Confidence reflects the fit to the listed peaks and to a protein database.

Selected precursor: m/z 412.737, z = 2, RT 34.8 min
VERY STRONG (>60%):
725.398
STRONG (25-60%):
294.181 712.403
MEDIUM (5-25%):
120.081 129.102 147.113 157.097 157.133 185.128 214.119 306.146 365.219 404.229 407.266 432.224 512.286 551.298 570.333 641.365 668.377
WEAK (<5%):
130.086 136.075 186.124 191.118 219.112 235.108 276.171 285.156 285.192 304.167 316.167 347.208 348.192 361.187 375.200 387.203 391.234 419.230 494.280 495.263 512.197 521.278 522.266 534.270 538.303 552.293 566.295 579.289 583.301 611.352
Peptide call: VGGVFAFK (0.99)
Modified residues: none
Theoretical neutral mass: 823.4592 Da
Explained intensity: 63%
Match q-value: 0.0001
Precursor neutral mass: 823.459 Da
Peak labels: 725.398 (y7), 294.181 (y2), 668.377 (y6), 129.102 (a2), 512.286 (y4), 157.097 (b2), 365.219 (y3), 147.113 (y1), 214.119 (b3), 120.081 (immonium F), 348.192 (y3-NH3), 375.200 (int(GVFA)), 304.167 (int(GVF)), 276.171 (y2-H2O), 361.187 (int(GGVF)), 130.086 (y1-NH3), 219.112 (int(FA)), 611.352 (y5), 191.118 (int(FA-CO)), 186.124 (a3), 347.208 (y3-H2O), 495.263 (y4-NH3)

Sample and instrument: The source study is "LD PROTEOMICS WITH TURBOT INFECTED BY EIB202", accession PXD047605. The sample is from Scophthalmus maximus. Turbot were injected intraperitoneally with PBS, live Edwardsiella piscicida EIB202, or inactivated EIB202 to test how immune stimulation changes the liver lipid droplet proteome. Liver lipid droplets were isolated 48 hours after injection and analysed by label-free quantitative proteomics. Sample details: material: liver lipid droplets; time: 48 hours post-injection; treatment: PBS injection (control). The proteins had been digested by trypsin. Fragmentation was carried out by HCD, with Q Exactive HF as the instrument.